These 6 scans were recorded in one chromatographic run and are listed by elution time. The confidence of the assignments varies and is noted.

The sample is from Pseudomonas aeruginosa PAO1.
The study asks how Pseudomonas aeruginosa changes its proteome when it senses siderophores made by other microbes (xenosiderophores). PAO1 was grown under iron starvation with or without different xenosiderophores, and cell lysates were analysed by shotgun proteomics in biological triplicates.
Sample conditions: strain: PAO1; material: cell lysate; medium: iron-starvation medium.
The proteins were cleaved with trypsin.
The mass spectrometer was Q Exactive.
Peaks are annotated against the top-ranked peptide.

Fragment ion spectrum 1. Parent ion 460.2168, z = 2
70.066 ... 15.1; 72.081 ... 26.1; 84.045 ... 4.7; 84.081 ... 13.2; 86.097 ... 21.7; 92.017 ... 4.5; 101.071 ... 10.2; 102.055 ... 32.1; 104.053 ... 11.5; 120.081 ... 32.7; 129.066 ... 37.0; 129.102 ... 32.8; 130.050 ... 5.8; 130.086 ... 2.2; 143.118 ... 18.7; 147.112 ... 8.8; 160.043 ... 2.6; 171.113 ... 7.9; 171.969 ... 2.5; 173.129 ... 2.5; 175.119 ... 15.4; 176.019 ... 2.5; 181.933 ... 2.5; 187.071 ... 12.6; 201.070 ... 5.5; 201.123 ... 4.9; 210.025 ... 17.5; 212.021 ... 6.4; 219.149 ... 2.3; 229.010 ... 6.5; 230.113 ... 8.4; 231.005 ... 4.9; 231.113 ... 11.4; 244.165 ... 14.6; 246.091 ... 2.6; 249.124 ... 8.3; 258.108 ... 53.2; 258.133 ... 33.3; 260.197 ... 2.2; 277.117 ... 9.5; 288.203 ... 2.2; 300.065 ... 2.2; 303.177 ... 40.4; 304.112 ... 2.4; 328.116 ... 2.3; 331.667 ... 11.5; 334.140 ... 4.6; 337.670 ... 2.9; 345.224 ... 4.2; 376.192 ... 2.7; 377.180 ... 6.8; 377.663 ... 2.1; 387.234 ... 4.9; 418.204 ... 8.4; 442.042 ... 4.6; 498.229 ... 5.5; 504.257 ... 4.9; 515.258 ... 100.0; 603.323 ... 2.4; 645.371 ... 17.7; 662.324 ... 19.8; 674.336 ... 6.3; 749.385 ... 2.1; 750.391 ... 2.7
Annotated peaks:
ion	m/z
y1+ +R	175.119
y3+ +GA	303.177
y4+ +D	418.204
y5+ +P	515.258
y5++	258.133
y6+ +F	662.324
y6++	331.667
b2+ +AG	129.066
b3+ +E	258.108
y5-NH3+	498.229
y5-H2O++	249.124
a2+	101.071
a3+	230.113
int(GE)	187.071
int(EF)	277.117
int(GEF)	334.140
imm P	70.066
imm E-H2O	84.045
imm E	102.055
imm F	120.081
Best match: AGEFPDGAR
Conf.: very strong
Next best: none close
Mods: none
Formula: C39H58N12O14
Precursor error: -0.5 ppm
Measured neutral mass: 918.419 Da

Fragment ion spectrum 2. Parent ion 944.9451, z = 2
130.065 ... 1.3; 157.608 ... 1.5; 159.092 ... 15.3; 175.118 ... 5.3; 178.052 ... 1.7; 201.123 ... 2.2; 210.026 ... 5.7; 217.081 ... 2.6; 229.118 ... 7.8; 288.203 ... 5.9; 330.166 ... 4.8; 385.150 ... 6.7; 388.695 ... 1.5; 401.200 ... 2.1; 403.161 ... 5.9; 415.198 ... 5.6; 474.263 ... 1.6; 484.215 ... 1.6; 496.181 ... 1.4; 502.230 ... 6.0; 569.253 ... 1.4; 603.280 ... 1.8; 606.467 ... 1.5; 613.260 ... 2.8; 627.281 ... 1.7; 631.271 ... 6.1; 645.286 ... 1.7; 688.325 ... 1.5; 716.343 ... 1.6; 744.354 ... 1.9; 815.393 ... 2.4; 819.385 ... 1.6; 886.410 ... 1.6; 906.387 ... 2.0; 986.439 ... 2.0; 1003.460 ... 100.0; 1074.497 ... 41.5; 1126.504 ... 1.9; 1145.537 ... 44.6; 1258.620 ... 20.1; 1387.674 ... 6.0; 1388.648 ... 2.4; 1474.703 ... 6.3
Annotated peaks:
ion	m/z
y1+ +R	175.118
y2+ +I	288.203
y4+ +GE	474.263
y7+ +C[+57.0215]GQ	819.385
y9+ +PS	1003.460
y10+ +A	1074.497
y11+ +A	1145.537
y12+ +I	1258.620
y13+ +E	1387.674
y14+ +S	1474.703
b2+ +VE	229.118
b3+ +W	415.198
b4+ +S	502.230
b5+ +E	631.271
b6+ +I	744.354
b7+ +A	815.393
y9-NH3+	986.439
y16-H2O++	886.410
b4-H2O+	484.215
b5-H2O+	613.260
a2+	201.123
a5+	603.280
int(SE)	217.081
int(SEI)	330.166
int(EWS-H2O)	385.150
int(SEIA)	401.200
int(EWS)	403.161
imm W	159.092
Best match: VEWSEIAAPSC[+57.0215]GQGEIR
Conf.: very strong
Next best: none close
Mods: carbamidomethylation on C11
Formula: C80H125N23O28S
Precursor error: -1.5 ppm
Measured neutral mass: 1887.876 Da

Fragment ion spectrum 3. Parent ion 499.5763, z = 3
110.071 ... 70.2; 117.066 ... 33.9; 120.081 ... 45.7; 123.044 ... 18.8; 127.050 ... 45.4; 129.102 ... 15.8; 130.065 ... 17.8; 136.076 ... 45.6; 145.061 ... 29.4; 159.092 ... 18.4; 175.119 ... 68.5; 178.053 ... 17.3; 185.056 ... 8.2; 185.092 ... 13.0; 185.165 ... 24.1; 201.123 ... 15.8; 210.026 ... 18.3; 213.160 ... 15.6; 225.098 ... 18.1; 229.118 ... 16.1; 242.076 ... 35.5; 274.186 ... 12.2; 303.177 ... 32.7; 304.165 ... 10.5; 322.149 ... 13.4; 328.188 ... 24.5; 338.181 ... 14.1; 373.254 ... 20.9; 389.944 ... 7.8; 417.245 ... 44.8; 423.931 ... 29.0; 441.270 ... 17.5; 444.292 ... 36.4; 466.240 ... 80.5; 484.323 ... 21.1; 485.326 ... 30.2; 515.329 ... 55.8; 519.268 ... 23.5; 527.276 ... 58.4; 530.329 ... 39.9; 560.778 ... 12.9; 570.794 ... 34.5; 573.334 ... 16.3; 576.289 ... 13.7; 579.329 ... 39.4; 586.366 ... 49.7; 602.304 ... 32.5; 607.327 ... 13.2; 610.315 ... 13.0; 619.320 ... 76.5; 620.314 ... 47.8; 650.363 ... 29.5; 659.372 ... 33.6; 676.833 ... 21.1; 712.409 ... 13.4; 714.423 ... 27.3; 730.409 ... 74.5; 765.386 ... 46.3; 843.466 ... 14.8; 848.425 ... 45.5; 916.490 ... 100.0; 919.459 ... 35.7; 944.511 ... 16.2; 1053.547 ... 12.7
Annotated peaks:
ion	m/z
y1+ +R	175.119
y2+ +E	304.165
y3+ +L	417.245
y4+ +L	530.329
y5+ +E	659.372
y6+ +A	730.409
y7+ +W	916.490
y8+ +H	1053.547
y8++	527.276
y9++ +S	570.794
y10++ +P	619.320
y11++ +D	676.833
b2+ +GS	145.061
y10-H2O++	610.315
b2-H2O+	127.050
b3-H2O+	242.076
a2+	117.066
int(PS)	185.092
int(SH)	225.098
int(PSH)	322.149
imm H	110.071
imm W	159.092
Best match: GSDPSHWAELLER
Conf.: very strong
Next best: none close
Mods: none
Formula: C65H97N19O22
Precursor error: +1.0 ppm
Measured neutral mass: 1495.707 Da
Further peaks fit a co-eluting peptide: IVDLLTEQAAAVVR [z=3] - b2+ 213.160, y2+ 274.186, b3+ 328.188, y3+ 373.254, b4+ 441.270, y4+ 444.292, y5+ 515.329, y6+ 586.366, y7+ 714.423, y8+ 843.466, y9+ 944.511

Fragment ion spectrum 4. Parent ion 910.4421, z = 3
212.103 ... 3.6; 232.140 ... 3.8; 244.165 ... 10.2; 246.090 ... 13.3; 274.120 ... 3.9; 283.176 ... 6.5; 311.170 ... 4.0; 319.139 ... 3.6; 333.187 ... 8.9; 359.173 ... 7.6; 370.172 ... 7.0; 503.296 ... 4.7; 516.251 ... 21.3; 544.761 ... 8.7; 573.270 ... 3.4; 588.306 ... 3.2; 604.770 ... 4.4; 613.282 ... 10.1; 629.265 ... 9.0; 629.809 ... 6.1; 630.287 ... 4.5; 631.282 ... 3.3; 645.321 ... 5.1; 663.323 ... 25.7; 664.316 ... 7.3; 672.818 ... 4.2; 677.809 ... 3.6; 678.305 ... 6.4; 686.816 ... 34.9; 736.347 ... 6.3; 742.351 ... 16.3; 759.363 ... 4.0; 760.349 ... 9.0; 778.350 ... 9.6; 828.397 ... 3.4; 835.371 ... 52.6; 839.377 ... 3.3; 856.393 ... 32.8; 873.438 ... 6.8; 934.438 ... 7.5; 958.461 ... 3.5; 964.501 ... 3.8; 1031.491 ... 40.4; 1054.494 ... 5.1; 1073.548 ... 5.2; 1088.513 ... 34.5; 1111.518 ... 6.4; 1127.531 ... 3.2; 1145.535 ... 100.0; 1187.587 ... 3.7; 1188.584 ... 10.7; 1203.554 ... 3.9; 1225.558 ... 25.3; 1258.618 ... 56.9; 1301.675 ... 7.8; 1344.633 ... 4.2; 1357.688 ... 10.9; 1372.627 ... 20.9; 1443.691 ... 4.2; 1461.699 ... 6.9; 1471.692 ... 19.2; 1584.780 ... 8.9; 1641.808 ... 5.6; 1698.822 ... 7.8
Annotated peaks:
ion	m/z
y2+ +GR	232.140
y3+ +T	333.187
y5+ +GL	503.296
y6+ +C[+57.0215]	663.323
y7+ +D	778.350
y8+ +G	835.371
y9+ +V	934.438
y10+ +P	1031.491
y10++	516.251
y11+ +G	1088.513
y11++	544.761
y12+ +G	1145.535
y12++	573.270
y13+ +I	1258.618
y13++	629.809
y14+ +V	1357.688
b5+	629.265
b6+ +I	742.351
b7+ +N	856.393
b9+ +PT	1054.494
b10+ +G	1111.518
b11+ +N	1225.558
b11++	613.282
b12+ +F	1372.627
b12++	686.816
b13+ +V	1471.692
b13++	736.347
b14+ +I	1584.780
b15+ +G	1641.808
b16+ +G	1698.822
y12-H2O+	1127.531
b11-NH3++	604.770
b12-H2O++	677.809
b12-NH3++	678.305
a7+	828.397
a12+	1344.633
a13+	1443.691
int(NP)	212.103
int(GGPV)	311.170
int(GNF)	319.139
int(NPTG)	370.172
Best match: DTQFHINPTGNFVIGGPVGDC[+57.0215]GLTGR
Conf.: very strong
Next best: none close
Mods: carbamidomethylation on C21
Formula: C118H181N35O38S
Precursor error: +0.6 ppm
Measured neutral mass: 2728.304 Da

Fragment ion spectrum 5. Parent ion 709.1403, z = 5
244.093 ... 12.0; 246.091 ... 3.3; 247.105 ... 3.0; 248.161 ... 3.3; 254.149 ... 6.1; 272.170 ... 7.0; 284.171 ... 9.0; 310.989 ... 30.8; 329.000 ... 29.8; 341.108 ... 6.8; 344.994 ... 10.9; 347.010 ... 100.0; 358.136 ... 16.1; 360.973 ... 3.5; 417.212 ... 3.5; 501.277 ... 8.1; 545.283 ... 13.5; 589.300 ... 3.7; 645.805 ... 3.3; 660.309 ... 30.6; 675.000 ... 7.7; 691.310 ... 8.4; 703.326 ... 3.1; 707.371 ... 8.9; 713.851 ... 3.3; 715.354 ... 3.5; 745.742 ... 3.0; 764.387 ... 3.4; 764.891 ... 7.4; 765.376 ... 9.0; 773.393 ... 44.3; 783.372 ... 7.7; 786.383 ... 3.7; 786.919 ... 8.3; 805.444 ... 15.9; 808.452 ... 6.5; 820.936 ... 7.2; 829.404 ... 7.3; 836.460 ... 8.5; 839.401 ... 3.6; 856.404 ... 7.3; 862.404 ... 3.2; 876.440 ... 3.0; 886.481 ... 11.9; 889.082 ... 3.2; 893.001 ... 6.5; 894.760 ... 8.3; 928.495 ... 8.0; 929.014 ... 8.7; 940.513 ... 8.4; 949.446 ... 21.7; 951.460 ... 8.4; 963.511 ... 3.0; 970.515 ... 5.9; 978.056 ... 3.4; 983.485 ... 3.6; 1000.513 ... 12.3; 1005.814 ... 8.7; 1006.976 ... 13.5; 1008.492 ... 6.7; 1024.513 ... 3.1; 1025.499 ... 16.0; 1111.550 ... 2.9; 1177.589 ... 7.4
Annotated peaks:
ion	m/z
y2+ +HK	284.171
y4+ +NF	545.283
y5+ +D	660.309
y6+ +I	773.393
y7+ +L	886.481
y8+ +N	1000.513
b6+	691.310
y8-NH3+	983.485
y9-NH3+	1111.550
int(NDQ)	358.136
Best match: AVNDQYGIVNGHVETVHSYTNDQNLIDNFHK
Conf.: weak
Next best: none close
Measured neutral mass: 3540.665 Da

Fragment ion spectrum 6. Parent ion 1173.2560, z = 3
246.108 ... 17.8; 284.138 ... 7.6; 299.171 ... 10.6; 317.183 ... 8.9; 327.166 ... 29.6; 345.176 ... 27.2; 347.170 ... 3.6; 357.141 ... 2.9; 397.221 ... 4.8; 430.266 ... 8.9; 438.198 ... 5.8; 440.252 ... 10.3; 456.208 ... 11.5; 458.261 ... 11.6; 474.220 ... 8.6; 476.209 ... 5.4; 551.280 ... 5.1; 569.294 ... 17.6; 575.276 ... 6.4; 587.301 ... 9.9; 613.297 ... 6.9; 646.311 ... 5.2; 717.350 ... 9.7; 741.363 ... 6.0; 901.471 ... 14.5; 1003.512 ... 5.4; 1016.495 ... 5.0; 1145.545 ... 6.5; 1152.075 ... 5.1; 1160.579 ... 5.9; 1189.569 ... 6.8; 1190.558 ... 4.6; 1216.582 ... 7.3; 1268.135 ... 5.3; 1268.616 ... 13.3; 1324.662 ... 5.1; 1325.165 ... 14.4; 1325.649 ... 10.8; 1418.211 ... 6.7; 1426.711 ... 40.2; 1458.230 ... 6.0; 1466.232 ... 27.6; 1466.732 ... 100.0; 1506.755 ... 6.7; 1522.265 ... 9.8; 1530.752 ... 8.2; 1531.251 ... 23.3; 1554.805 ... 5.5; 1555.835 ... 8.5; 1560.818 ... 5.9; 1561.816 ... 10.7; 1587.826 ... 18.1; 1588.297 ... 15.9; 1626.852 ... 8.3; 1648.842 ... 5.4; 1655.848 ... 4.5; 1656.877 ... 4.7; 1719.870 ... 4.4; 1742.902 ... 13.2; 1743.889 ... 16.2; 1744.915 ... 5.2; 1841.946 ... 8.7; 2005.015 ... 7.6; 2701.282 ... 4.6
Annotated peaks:
ion	m/z
y3+ +DGR	347.170
y4+ +E	476.209
y5+ +V	575.276
y6+ +A	646.311
y7+ +A	717.350
y9+ +AI	901.471
y10+ +D	1016.495
y11+ +E	1145.545
y12+ +A	1216.582
y14+ +PL	1426.711
y15+ +K	1554.805
y16+ +T	1655.848
y17+ +S	1742.902
y18+ +V	1841.946
y19+ +Y	2005.015
y23++	1268.135
y24++ +L	1324.662
y26++ +PW	1466.232
y27++ +E	1530.752
b3+ +SGT	246.108
b4+ +V	345.176
b5+ +I	458.261
b6+ +E	587.301
b4-H2O+	327.166
b5-H2O+	440.252
b6-H2O+	569.294
a4+	317.183
a5+	430.266
int(PW)	284.138
int(PWL)	397.221
int(PWLTD)	613.297
y24++ iso1	1325.165
y27++ iso1	1531.251
Best match: SGTVIEPWLTDQWYVSTKPLAEDAIAAVEDGR
Conf.: very strong
Next best: none close
Mods: none
Formula: C158H241N39O52
Precursor error: +1.4 ppm
Measured neutral mass: 3516.746 Da